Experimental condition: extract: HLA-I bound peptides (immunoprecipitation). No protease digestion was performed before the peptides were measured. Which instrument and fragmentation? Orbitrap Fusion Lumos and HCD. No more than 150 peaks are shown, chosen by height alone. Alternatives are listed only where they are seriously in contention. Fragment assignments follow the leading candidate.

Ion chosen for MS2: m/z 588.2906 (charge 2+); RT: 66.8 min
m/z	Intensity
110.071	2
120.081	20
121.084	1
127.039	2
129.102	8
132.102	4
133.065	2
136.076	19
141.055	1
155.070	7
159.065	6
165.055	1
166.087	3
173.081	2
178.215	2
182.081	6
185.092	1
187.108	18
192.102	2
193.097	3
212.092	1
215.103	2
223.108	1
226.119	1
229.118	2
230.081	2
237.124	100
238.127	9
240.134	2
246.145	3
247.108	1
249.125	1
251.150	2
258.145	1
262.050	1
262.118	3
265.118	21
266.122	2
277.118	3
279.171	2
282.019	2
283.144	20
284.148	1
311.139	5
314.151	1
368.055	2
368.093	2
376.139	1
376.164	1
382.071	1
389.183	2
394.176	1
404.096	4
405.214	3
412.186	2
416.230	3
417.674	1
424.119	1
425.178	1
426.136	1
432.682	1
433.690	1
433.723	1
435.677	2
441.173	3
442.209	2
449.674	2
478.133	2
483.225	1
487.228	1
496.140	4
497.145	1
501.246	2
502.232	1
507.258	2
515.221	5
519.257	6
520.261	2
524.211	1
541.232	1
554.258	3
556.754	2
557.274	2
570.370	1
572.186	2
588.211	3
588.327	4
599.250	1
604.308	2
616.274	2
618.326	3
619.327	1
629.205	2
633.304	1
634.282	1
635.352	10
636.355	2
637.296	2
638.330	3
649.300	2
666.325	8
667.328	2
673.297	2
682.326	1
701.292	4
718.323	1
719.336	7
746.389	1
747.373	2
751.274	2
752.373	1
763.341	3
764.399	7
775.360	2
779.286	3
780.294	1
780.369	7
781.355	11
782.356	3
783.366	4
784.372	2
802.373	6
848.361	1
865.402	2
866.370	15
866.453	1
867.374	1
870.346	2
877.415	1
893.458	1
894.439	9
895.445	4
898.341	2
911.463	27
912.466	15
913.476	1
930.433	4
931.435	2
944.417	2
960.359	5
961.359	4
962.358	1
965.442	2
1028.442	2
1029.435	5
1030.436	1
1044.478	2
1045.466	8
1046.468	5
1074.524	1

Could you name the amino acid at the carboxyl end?
Residue: leucine or isoleucine (L/I).

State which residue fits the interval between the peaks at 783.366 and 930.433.
A gap of 147.067 fits phenylalanine (F), residue mass 147.068.

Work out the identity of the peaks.
237.124 a2 | 911.463 y7 | 265.118 b2 | 120.081 imm F | 136.076 imm Y | 912.466 y7 isotope | 635.352 y5 | 238.127 a2 isotope | 894.439 y7-NH3 | 764.399 y6 | 519.257 int. FEKN | 783.366 b6 | 132.102 y1 | 895.445 y7-NH3 isotope | 930.433 b7 | 246.145 y2 | 262.118 int. NF | 618.326 y5-NH3 | 405.214 int. FEK | 277.118 int. FE | 747.373 y6-NH3 | 931.435 b7 isotope | 412.186 b3 | 1044.478 b8 | 229.118 y2-NH3 | 266.122 b2 isotope | 240.134 int. EK-H2O | 636.355 y5 isotope | 520.261 int. FEKN isotope | 507.258 y4 | 784.372 b6 isotope | 376.164 int. NFN | 541.232 b4 | 258.145 int. EK | 249.125 int. FE-CO | 893.458 y7-H2O | 913.476 y7 2nd isotope | 394.176 b3-H2O | 619.327 y5-NH3 isotope | 1074.524 y8 | 247.108 b2-H2O | 746.389 y6-H2O | 121.084 imm F isotope

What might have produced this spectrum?
#1 TYFEKNFNL (99%)
Probably mixed in: FYM(ox)DTSHLF, 2+, precursor 588.76. Ions: 166.087 y1 | 279.171 y2 | 311.139 b2 | 416.230 y3 | 604.308 y5 | 719.336 y6 | 866.370 y7 | 898.341 b7 | 1029.435 y8